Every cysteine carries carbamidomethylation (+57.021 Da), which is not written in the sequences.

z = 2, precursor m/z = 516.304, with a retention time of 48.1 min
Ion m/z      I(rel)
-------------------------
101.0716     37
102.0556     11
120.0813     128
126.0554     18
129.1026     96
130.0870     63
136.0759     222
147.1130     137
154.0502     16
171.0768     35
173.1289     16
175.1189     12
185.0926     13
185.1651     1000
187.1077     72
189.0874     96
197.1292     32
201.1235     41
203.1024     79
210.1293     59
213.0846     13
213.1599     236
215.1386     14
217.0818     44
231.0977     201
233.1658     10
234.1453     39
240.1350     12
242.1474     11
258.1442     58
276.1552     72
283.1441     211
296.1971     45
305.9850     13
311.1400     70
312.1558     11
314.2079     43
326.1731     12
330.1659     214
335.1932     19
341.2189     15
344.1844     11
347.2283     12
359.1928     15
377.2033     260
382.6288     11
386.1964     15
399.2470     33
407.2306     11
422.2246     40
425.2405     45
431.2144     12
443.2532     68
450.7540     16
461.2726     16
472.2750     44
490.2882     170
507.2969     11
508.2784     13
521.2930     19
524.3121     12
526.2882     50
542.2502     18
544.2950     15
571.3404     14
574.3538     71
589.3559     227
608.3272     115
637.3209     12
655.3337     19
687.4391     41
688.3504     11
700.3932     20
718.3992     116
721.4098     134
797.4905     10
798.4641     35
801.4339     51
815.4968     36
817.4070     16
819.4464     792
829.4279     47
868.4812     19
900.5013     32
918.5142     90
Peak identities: 147.1130 [y1 +K] | 276.1552 [y2 +E] | 377.2033 [y3 +T] | 490.2882 [y4 +L] | 589.3559 [y5 +V] | 718.3992 [y6 +E] | 819.4464 [y7 +T] | 918.5142 [y8 +V] | 213.1599 [b2 +LV] | 314.2079 [b3 +T] | 443.2532 [b4 +E] | 129.1026 [y1-H2O] | 130.0870 [y1-NH3] | 258.1442 [y2-H2O] | 359.1928 [y3-H2O] | 472.2750 [y4-H2O] | 571.3404 [y5-H2O] | 700.3932 [y6-H2O] | 801.4339 [y7-H2O] | 900.5013 [y8-H2O] | 450.7540 [y8-H2O^2] | 296.1971 [b3-H2O] | 425.2405 [b4-H2O] | 524.3121 [b5-H2O] | 185.1651 [a2] | 507.2969 [prec-H2O^2] | 173.1289 [internal VT-CO] | 197.1292 [internal LT-H2O] | 201.1235 [internal VT] | 203.1024 [internal TE-CO] | 215.1386 [internal LT] | 231.0977 [internal TE] | 312.1558 [internal VTE-H2O] | 326.1731 [internal LTE-H2O] | 330.1659 [internal VTE] | 344.1844 [internal LTE] | 102.0556 [E immonium]
What it could be:
#1 LVTEVLTEK [99%]
Chemical formula: C46H82N10O16; Explained intensity: 69%; Backbone bonds with an ion: 8 of 8; Organism: Clostridioides difficile; Neutral mass: 1030.593 Da; Order not fixed by the main ion series: none

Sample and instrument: Material from Clostridioides difficile 630 was analysed. Conditions of this sample: strain: 630; material: spores; extract: total spore proteins, urea 8 M. Enzyme: trypsin. Acquisition details: instrument Q Exactive HF, fragmentation HCD.